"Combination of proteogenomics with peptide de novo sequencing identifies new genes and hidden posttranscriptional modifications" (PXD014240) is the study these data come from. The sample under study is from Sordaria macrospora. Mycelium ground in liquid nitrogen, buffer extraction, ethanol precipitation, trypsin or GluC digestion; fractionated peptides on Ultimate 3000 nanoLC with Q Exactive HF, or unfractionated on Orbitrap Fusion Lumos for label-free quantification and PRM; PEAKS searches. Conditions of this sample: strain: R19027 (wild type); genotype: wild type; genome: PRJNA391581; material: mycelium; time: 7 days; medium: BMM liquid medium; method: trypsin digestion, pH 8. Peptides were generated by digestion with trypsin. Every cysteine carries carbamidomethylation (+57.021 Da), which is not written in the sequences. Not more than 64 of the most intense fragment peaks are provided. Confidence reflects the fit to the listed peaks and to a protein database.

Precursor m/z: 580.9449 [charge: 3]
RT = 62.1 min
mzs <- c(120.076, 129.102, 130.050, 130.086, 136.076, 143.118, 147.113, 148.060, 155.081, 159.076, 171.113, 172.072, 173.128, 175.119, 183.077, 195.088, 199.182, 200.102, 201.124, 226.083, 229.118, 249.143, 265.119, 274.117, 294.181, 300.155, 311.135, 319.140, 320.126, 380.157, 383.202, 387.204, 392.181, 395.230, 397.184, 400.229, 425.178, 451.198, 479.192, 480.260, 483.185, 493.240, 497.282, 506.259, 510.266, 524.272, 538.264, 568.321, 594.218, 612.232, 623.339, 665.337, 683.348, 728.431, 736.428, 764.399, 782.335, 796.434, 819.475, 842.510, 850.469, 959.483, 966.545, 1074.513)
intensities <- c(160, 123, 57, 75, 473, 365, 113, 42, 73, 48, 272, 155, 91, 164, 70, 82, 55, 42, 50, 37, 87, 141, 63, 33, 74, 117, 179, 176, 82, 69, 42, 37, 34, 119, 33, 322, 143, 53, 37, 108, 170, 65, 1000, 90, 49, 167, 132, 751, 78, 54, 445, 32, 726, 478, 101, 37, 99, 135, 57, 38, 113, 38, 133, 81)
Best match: AVEYGFDYLDAPPQR (secure)
Mass error: -1.5 ppm; Explained intensity: 54%; Bonds covered: 10 of 14; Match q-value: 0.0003; Source protein: Pyruvate dehydrogenase E1 component subunit beta (SMACR_01215, A0A8S8ZN94); Organism: Sordaria macrospora; Specificity: one end was not made by the enzyme
Peak identities:
136.076: imm. Y
143.118: a2
171.113: b2
175.119: y1
201.124: int VE-CO
229.118: int VE
249.143: y4²⁺
300.155: b3
320.126: int GFD
383.202: y3-NH3
392.181: int VEY
400.229: y3
483.185: int YGFD
497.282: y4
568.321: y5
665.337: y6-H2O
683.348: y6
782.335: b7
796.434: y7
959.483: y8
1074.513: y9